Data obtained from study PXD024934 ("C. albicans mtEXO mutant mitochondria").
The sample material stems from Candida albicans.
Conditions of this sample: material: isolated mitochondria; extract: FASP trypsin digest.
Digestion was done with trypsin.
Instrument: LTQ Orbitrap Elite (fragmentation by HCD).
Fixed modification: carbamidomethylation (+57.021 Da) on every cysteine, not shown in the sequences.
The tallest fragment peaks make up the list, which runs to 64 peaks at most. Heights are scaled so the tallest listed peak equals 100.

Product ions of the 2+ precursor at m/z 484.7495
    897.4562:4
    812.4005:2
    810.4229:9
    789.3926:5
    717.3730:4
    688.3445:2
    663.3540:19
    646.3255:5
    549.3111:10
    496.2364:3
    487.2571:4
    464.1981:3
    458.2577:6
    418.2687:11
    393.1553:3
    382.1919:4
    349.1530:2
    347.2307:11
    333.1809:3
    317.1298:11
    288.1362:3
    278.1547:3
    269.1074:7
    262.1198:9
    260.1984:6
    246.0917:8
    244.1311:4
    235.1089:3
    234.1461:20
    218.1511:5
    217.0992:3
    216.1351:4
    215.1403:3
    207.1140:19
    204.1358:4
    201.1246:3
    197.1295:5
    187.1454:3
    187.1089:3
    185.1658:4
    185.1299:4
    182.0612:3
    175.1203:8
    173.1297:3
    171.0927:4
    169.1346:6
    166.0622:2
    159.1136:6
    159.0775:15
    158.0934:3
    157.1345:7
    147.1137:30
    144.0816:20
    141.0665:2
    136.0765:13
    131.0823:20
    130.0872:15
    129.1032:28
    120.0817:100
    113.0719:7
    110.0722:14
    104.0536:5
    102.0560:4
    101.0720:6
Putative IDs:
1) ASFNMALSK 99%
Mass error: +4.9 ppm; Explained intensity: 68%; Source protein: Isocitrate dehydrogenase [NADP] (IDP1, A0A1D8PHH7); Precursor neutral mass: 967.484 Da; Residues the ladder does not order: none
What each peak is: y(1) = 147.1137; y(2) = 234.1461; y(3) = 347.2307; y(4) = 418.2687; y(5) = 549.3111; y(6) = 663.3540; y(7) = 810.4229; y(8) = 897.4562; b(2) = 159.0775; y(1)-H2O = 129.1032; y(1)-NH3 = 130.0872; y(2)-H2O = 216.1351; y(4)-NH3^2 = 201.1246; y(6)-NH3 = 646.3255; b(2)-H2O = 141.0665; b(3)-H2O = 288.1362; a(2) = 131.0823; a(3) = 278.1547; int. AL-CO = 157.1345; int. AL = 185.1299; int. SF-CO = 207.1140; int. SF-H2O = 217.0992; int. SF = 235.1089; int. NM = 246.0917; int. FN = 262.1198; int. NMA = 317.1298; int. SFN = 349.1530; int. FNMA = 464.1981; immonium M = 104.0536; immonium F = 120.0817